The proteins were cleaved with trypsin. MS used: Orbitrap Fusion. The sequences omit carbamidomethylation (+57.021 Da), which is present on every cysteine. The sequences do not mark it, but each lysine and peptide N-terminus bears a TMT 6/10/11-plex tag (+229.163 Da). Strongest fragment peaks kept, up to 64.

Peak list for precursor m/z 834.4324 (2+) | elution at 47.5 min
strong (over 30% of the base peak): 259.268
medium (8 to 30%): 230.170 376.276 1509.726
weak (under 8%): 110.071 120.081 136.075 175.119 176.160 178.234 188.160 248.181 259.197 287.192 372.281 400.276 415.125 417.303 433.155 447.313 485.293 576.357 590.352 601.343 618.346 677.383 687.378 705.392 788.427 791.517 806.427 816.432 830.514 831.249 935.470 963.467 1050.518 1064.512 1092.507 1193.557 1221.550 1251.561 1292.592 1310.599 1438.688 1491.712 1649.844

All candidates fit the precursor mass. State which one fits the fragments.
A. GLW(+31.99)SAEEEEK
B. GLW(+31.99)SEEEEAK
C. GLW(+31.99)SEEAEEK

Candidate B, GLW(+31.99)SEEEEAK. How many b and y ions does each candidate match? 7 for A, 11 for B and 8 for C.

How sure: 0.90
Annotation:
m/z 230.170: intact tag
m/z 259.197: a1
m/z 287.192: b1
m/z 372.281: a2
m/z 376.276: y1
m/z 400.276: b2
m/z 447.313: y2
m/z 576.357: y3
m/z 590.352: a3
m/z 618.346: b3
m/z 816.432: y5-H2O
m/z 935.470: a6
m/z 963.467: b6
m/z 1050.518: y7
m/z 1064.512: a7
m/z 1092.507: b7
m/z 1193.557: a8
m/z 1221.550: b8
m/z 1251.561: y8-NH3
m/z 1292.592: b9